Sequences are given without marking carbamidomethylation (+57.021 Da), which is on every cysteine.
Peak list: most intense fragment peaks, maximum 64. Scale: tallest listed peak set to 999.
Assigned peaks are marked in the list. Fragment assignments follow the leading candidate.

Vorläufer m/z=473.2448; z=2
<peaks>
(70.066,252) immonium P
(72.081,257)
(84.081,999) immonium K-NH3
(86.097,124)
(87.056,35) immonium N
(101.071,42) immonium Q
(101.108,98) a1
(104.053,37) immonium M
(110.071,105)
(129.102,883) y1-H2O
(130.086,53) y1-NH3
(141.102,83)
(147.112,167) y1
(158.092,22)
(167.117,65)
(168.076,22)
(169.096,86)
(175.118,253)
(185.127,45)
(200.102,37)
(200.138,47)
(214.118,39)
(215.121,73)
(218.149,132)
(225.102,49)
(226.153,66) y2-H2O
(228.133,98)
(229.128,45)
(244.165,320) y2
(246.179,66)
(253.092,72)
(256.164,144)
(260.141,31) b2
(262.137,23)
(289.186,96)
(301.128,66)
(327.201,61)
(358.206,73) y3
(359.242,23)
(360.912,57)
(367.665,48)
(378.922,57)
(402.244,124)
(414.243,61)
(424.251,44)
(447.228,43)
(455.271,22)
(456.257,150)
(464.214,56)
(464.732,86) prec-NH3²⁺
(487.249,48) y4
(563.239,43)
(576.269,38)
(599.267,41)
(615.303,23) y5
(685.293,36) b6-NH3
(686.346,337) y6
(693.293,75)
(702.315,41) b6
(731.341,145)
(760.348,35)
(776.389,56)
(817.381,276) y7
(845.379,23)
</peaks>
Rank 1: KMAQENPK [99%]
Modifications: none
Formula: C39H68N12O13S
Calculated mass: 944.4750 Da
Intensity explained: 55%
Cleavages seen: 7 of 7
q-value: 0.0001
Neutral mass: 944.475 Da
Residues the ladder does not order: none

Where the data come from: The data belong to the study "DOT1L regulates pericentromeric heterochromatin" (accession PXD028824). The sample is from Mus musculus. Sample details: material: embryonic stem cells. The proteins had been digested by trypsin. Measured on Q Exactive Plus.